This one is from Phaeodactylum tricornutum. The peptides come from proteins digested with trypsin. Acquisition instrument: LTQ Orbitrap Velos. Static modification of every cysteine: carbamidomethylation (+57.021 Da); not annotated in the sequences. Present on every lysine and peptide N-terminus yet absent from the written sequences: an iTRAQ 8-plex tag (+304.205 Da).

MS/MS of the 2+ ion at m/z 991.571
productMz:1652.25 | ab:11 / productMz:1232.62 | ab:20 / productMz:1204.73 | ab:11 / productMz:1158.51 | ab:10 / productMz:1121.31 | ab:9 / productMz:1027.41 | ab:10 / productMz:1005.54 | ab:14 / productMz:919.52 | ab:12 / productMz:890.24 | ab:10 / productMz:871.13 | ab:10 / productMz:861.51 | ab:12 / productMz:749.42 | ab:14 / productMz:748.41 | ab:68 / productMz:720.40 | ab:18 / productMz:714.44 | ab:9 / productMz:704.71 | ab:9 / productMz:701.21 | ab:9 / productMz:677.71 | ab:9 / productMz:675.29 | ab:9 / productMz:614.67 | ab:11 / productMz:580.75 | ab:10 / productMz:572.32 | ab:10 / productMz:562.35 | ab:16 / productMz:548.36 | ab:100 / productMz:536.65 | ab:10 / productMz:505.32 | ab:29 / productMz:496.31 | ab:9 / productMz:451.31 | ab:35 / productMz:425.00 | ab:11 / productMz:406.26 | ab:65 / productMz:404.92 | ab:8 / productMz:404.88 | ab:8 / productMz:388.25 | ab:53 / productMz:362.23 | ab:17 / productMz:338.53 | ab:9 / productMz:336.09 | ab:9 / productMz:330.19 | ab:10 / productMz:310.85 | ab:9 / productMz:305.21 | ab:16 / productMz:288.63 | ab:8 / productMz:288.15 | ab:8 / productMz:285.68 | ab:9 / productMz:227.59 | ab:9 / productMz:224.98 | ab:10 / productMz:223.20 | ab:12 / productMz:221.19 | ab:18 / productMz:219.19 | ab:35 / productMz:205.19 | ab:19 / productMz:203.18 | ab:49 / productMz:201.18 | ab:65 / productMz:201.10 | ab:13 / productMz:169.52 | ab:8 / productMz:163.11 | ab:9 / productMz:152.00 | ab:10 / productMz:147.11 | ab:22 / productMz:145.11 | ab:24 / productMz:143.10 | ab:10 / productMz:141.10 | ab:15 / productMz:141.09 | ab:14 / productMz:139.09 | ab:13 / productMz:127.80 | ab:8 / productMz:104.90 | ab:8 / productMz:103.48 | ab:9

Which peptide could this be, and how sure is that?
1. TVGGEIGSASSLAPK [99%]

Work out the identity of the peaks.
548.36 -> y2, 748.41 -> b5, 406.26 -> b1, 451.31 -> y1, 505.32 -> b2, 1232.62 -> b11-H2O, 305.21 -> intact tag, 562.35 -> b3, 1005.54 -> b8, 288.15 -> internal SSL